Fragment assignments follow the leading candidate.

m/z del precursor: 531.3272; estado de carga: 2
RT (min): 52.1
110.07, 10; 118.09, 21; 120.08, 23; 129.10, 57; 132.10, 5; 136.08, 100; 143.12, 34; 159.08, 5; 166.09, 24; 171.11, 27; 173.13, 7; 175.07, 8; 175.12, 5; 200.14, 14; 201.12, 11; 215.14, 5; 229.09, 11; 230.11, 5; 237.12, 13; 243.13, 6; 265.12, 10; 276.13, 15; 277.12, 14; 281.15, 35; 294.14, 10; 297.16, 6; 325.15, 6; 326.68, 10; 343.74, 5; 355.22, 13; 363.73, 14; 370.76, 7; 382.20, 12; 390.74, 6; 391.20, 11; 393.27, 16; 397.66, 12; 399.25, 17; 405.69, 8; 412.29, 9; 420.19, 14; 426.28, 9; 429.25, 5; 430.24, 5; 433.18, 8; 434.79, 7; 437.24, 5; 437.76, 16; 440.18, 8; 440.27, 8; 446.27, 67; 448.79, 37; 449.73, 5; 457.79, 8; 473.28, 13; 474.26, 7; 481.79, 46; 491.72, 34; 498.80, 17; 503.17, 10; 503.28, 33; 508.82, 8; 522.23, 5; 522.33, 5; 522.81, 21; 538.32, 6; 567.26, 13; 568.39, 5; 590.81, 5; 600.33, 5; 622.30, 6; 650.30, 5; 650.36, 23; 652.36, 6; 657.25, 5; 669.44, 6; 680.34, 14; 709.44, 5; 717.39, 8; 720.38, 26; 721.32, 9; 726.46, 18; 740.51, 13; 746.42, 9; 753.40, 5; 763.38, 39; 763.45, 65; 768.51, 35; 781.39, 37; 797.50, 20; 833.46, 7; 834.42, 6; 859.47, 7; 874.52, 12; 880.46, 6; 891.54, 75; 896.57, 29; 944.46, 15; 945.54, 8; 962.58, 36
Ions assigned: 120.08: Imm-F, 143.12: a2, 166.09: y1, 171.11: b2, 173.13: internal-SL-CO, 200.14: internal-AK, 201.12: internal-SL, 276.13: y2-H2O, 277.12: y2-NH3, 294.14: y2, 412.29: b4, 437.76: y7-NH3++, 440.27: b8-NH3++, 446.27: y7++, 448.79: b8++, 473.28: y8-NH3++, 481.79: y8++, 522.33: p-H2O++, 522.81: p-NH3++, 568.39: b5, 650.36: y5, 740.51: a7, 746.42: y6-NH3, 763.45: y6, 768.51: b7, 874.52: y7-NH3, 891.54: y7, 896.57: b8, 962.58: y8
Potential peptides: {"VAKLRSLQF": "secure, 99%"}
Mods: none | Molecular formula: C49H84N14O12 | Precursor error: +0.5 ppm | Protein match: Nuclear receptor subfamily 5 group A member 2 (NR5A2, O00482) | Position in protein: 435-443

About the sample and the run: Sample from Homo sapiens. Experimental condition: extract: HLA-I bound peptides (immunoprecipitation). Measurement was carried out with no protease digestion. Instrument: Orbitrap Fusion Lumos (fragmentation by HCD).